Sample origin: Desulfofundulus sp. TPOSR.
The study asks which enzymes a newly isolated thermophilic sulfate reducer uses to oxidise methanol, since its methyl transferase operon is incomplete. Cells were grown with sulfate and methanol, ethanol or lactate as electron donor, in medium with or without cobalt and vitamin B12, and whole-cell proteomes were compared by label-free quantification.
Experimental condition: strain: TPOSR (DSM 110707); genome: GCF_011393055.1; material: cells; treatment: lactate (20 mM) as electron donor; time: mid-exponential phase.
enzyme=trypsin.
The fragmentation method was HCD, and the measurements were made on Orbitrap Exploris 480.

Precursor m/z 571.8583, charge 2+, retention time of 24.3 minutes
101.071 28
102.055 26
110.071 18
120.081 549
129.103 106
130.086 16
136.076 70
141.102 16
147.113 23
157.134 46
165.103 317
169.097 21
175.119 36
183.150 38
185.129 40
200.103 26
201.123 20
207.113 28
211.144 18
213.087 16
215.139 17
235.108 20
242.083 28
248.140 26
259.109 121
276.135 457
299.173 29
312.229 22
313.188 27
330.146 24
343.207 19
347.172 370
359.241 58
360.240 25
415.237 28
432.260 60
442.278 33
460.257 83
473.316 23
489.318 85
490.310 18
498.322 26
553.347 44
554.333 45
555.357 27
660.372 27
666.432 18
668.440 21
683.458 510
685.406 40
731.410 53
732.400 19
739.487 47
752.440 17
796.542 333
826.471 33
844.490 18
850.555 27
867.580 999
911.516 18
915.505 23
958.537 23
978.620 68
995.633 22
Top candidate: FQAILPLRGK, very strong
Molecular formula: C54H91N15O12 | Error: +4.3 ppm | Cleavages seen: 7 of 9 | Order taken from the database: L5-P6, R8-G9
Peaks accounted for:
mz,ion
101.071,Q immonium
120.081,F immonium
129.103,y1-H2O
130.086,y1-NH3
147.113,y1
157.134,int AI-CO
183.150,int LP-CO
185.129,int AI
200.103,int QA
211.144,int LP
248.140,a2
259.109,b2-NH3
276.135,b2
313.188,int QAI
330.146,b3-NH3
343.207,y3-NH3
347.172,b3
360.240,y3
432.260,a4
460.257,b4
473.316,y4
498.322,y9 2+
553.347,y5-NH3
666.432,y6-NH3
683.458,y6
796.542,y7
850.555,y8-NH3
867.580,y8
978.620,y9-NH3
995.633,y9